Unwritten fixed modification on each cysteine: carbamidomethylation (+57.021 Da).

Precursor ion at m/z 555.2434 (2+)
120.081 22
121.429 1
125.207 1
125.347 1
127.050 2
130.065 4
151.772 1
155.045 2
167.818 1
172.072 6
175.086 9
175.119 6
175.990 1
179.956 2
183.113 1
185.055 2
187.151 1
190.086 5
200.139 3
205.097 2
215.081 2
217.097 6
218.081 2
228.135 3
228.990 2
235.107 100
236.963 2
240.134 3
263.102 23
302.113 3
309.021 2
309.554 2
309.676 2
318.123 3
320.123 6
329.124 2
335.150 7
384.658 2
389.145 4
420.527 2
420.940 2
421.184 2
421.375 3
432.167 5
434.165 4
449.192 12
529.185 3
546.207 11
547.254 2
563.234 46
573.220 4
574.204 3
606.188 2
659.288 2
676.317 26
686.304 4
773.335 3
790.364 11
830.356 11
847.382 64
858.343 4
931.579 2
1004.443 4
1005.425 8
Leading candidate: DFGNINNCR, 99%
Precursor mass error: +0.2 ppm
Intensity explained: 78%
Bond coverage: 7 of 8
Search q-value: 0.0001
Protein: Solute carrier family 15 member 3 (SLC15A3, Q8IY34)
Protein positions: 529-537
Neutral mass: 1108.472 Da
Identified fragments: 175.119 (y1), 335.150 (y2), 449.192 (y3), 563.234 (y4), 676.317 (y5), 790.364 (y6), 847.382 (y7), 263.102 (b2), 320.123 (b3), 434.165 (b4), 547.254 (b5), 318.123 (y2-NH3), 432.167 (y3-NH3), 546.207 (y4-NH3), 659.288 (y5-NH3), 773.335 (y6-NH3), 830.356 (y7-NH3), 302.113 (b3-H2O), 235.107 (a2), 172.072 (internal-GN), 200.139 (internal-NI-CO), 205.097 (internal-FG), 228.135 (internal-NI), 120.081 (Imm-F)

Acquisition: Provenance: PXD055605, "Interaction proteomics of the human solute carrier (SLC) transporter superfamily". This one is from Homo sapiens. Enzymatic digestion was performed using trypsin. Fragment spectra were generated by HCD and measured on Q Exactive.